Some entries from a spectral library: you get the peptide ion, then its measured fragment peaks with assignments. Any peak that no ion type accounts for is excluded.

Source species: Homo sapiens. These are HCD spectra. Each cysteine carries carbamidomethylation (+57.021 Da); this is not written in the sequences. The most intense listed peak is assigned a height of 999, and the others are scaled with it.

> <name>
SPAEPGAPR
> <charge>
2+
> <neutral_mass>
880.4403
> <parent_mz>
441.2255
mz,I,Ion
141.102,26,internal PA-CO
155.081,61,internal PG
157.097,114,a2
169.097,59,internal PA
173.092,17,internal AE-CO
175.119,16,y1
183.076,76,internal AE-H2O
185.091,107,b2
201.086,25,internal AE
226.118,28,internal PGA
238.118,62,b3-H2O
249.144,91,y5++
255.144,59,y2-NH3
256.128,134,b3
272.171,40,y2
298.138,89,internal PAE
355.160,15,internal AEPG
357.175,39,a4
367.159,20,b4-H2O
385.170,92,b4
397.710,82,y8++
400.228,55,y4
480.258,28,y5-NH3
497.281,999,y5
608.311,36,y6-H2O
626.323,124,y6
697.360,211,y7
Conf.: 0.99